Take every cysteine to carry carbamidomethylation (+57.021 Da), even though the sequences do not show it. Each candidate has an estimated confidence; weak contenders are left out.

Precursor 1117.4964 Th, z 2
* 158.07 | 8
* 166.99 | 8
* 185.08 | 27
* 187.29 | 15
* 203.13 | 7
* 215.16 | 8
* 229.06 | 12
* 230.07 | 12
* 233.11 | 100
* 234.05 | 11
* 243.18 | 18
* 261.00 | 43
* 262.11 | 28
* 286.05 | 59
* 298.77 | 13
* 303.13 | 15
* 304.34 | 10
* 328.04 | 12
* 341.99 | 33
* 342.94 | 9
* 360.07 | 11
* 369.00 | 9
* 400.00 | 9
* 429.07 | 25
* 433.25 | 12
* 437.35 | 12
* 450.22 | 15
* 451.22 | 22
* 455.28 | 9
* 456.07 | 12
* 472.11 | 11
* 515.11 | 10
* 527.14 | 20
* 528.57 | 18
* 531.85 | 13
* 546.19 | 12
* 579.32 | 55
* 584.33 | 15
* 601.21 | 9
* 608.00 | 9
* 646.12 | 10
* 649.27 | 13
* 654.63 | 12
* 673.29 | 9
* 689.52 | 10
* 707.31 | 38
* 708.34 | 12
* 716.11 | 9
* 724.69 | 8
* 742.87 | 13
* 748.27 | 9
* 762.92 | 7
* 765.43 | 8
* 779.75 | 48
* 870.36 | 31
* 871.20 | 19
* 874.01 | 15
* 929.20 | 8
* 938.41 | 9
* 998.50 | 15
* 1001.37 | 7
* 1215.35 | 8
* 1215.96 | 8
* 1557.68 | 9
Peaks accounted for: y2 (303.13); y3 (450.22); y4 (579.32); y5 (707.31); y6 (870.36); y7 (998.50); y9^2 (608.00); y13 (1557.68); y13^2 (779.75); b2 (261.00); b3 (360.07); b5 (546.19); y2-NH3 (286.05); y3-NH3 (433.25); b3-H2O (341.99); b4-NH3 (472.11); b7-H2O (716.11); a2 (233.11); a6 (649.27); y5 isotope (708.34); y6 isotope (871.20)
Candidate sequences:
1. EMVEGMGGTQSEQYQEFRK, probability 99%
Formula: C93H144N26O34S2; Theoretical neutral mass: 2232.9780 Da; Precursor error: +0.1 ppm; Bonds covered: 11 of 18; Order not shown by the fragments: E1-M2, E4-G5, G7-Q10, S11-E12, R18-K19

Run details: Spectral libraries for DIA and PRM assays of viral proteins were also generated. Cleaved with trypsin. Data acquired on Orbitrap Fusion Lumos. Fragments were measured at unit resolution, so match them within 0.5 m/z.